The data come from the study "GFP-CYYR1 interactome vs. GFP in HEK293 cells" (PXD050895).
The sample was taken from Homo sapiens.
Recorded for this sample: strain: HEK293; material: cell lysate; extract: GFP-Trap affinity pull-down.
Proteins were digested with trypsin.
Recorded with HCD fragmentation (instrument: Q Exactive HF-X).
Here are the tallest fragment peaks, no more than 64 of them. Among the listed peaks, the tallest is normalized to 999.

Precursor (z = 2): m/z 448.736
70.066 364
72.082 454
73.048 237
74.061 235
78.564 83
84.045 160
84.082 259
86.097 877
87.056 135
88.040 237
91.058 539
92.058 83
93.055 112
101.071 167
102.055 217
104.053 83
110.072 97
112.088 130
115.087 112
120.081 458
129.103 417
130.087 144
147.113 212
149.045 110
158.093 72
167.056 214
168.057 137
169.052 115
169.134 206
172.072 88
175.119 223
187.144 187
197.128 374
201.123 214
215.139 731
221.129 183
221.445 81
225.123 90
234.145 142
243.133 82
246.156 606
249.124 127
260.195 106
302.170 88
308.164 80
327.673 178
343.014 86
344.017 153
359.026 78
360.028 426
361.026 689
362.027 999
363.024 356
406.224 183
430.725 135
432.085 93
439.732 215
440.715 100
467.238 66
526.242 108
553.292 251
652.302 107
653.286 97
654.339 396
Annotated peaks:
* 86.10 = imm L/I
* 215.14 = a2
* 120.08 = imm F
* 129.10 = y1-H2O
* 654.34 = y5
* 84.08 = imm K-NH3
* 553.29 = y4
* 74.06 = imm T
* 102.06 = a1
* 439.73 = p-H2O 2+
* 147.11 = y1
* 406.22 = y3
* 327.67 = y5 2+
* 84.05 = imm E-H2O
* 130.09 = y1-NH3
* 112.09 = imm R-NH3
* 225.12 = b2-H2O
* 243.13 = b2
Possible identities: {"ELTFCRK": "85%"}
Mods: none | Formula: C39H65N11O11S | Calculated monoisotopic mass: 895.4586 Da | Taxon: Homo sapiens | Stretches of unproven order: E1-L2, C5-R6